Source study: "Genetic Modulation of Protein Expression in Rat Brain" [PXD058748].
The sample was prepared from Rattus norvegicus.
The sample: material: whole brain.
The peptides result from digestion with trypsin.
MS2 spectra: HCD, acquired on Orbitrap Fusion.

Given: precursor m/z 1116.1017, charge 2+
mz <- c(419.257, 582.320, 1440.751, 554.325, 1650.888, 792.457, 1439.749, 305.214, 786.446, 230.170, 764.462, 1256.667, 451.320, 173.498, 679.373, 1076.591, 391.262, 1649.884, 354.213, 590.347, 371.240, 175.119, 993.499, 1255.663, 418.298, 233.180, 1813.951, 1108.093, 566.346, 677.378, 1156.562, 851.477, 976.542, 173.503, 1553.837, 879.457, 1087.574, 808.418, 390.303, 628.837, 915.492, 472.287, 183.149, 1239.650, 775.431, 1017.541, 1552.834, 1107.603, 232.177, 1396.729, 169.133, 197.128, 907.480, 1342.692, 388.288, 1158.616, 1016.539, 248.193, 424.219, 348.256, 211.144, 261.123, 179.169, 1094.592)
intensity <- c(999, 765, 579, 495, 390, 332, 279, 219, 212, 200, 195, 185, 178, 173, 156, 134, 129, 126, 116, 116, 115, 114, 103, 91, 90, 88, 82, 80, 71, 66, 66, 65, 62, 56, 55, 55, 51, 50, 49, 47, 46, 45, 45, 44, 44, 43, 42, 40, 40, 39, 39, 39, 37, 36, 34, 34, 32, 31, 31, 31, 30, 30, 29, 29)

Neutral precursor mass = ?
2230.189 Da, which is the difference m/z − 1.00728 multiplied by 2.

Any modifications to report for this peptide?
Yes, a TMTpro tag on the N-terminus.

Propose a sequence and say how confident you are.
(tmtpro)-NYPLPSPAATEGGSLTPVR
Confidence: secure, 99%

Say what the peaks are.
{"y1": 175.119, "y3": 371.240, "y4": 472.287, "y8": 786.446, "y9": 915.492, "y10": 1016.539, "y11": 1087.574, "y12": 1158.616, "y13": 1255.663, "y14": 1342.692, "y15": 1439.749, "y16": 1552.834, "y17": 1649.884, "b1": 419.257, "b2": 582.320, "b3": 679.373, "b4": 792.457, "b6": 976.542, "y3-NH3": 354.213, "b4-NH3": 775.431, "a1": 391.262, "a2": 554.325, "a4": 764.462, "internal PV-CO": 169.133, "internal PL-CO": 183.149, "internal PV": 197.128, "internal PL": 211.144, "internal YP": 261.123, "internal PSPAA": 424.219, "whole tag": 305.214, "y16 M+1": 1553.837}
Another precursor seems to contribute: (tmtpro)-LGDSMANYPQGLDDK(tmtpro) (2+), giving y1 451.320, y2 566.346, b3 590.347, b4 677.378, b5 808.418, y5 851.477, b6 879.457, b7 993.499, y7 1076.591, b8 1156.562, y8 1239.650